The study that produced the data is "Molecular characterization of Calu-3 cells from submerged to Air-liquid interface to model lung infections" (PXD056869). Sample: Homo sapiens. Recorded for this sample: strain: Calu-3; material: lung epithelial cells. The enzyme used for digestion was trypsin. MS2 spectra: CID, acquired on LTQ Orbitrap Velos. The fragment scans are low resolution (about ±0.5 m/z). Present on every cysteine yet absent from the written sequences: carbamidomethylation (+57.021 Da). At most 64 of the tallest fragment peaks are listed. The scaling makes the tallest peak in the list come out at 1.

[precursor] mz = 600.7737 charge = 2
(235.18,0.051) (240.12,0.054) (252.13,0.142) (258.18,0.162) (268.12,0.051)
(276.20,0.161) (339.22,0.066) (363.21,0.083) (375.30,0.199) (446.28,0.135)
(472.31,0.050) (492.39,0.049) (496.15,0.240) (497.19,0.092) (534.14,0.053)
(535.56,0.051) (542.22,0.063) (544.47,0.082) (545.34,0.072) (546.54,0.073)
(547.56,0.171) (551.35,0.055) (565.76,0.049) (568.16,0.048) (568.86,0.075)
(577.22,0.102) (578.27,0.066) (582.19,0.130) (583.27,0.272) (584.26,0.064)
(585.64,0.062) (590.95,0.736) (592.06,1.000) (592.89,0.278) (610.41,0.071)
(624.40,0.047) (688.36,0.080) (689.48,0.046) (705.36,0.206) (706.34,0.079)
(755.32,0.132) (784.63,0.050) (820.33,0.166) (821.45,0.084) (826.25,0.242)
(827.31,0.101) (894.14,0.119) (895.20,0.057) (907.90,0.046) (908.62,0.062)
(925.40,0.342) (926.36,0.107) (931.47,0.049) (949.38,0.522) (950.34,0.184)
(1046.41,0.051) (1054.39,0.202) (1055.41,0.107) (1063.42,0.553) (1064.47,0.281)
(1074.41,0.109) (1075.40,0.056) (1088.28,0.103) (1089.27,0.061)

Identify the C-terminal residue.
Residue: lysine (K).

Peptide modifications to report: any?
No reportable modification.

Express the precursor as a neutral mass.
1199.533 Da, i.e. (m/z − 1.00728) × 2.

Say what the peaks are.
[(235.18, "b2-17"), (252.13, "b2"), (258.18, "y2-18"), (276.20, "y2"), (363.21, "b3-18"), (375.30, "y3"), (446.28, "y4"), (496.15, "b4"), (497.19, "b4 isotope"), (577.22, "y5"), (592.06, "precursor-18^2"), (688.36, "y6-17"), (689.48, "y6-17 isotope"), (705.36, "y6"), (706.34, "y6 isotope"), (755.32, "b6"), (820.33, "y7"), (821.45, "y7 isotope"), (826.25, "b7"), (827.31, "b7 isotope"), (925.40, "b8"), (926.36, "b8 isotope"), (931.47, "y8-18"), (949.38, "y8"), (950.34, "y8 isotope"), (1046.41, "y9-17"), (1054.39, "b9"), (1055.41, "b9 isotope"), (1063.42, "y9"), (1064.47, "y9 isotope")]

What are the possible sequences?
HNEDQMAVEK (confidence 0.99)